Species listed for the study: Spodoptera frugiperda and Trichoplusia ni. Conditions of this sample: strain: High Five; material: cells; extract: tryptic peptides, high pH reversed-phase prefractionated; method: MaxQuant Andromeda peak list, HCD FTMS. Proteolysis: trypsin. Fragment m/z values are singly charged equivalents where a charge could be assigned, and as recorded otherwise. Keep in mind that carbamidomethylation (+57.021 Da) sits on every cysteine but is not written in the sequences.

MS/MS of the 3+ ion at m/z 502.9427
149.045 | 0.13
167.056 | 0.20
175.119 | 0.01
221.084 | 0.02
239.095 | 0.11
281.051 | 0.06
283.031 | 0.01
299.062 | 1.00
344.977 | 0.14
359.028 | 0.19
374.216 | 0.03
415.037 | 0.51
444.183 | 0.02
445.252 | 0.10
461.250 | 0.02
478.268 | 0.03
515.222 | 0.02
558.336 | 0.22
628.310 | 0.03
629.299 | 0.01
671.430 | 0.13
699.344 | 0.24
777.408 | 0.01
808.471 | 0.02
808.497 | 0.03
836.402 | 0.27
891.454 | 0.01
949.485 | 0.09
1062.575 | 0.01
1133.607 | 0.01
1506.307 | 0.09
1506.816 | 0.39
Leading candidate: RDGDALAHLLAAAGR
Assignment confidence: very high
Other candidates: none found
Molecular formula: C63H107N23O20; Precursor mass error: -0.0 ppm; Intensity explained: 35%; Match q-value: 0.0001; Protein's organism: Trichoplusia ni; Measured neutral mass: 1505.806 Da; Stretches of unproven order: R1-D4, A12-G14
Peaks accounted for:
149.045 | 0.13 <?>
167.056 | 0.20 <?>
175.119 | 0.01 <y1>
221.084 | 0.02 <?>
239.095 | 0.11 <?>
281.051 | 0.06 <?>
283.031 | 0.01 <?>
299.062 | 1.00 <?>
344.977 | 0.14 <?>
359.028 | 0.19 <?>
374.216 | 0.03 <y4>
415.037 | 0.51 <?>
444.183 | 0.02 <b4>
445.252 | 0.10 <y5>
461.250 | 0.02 <?>
478.268 | 0.03 <?>
515.222 | 0.02 <b5>
558.336 | 0.22 <y6>
628.310 | 0.03 <b6>
629.299 | 0.01 <?>
671.430 | 0.13 <?>
699.344 | 0.24 <b7>
777.408 | 0.01 <?>
808.471 | 0.02 <?>
808.497 | 0.03 <?>
836.402 | 0.27 <b8>
891.454 | 0.01 <?>
949.485 | 0.09 <b9>
1062.575 | 0.01 <b10>
1133.607 | 0.01 <b11>
1506.307 | 0.09 <?>
1506.816 | 0.39 <precursor>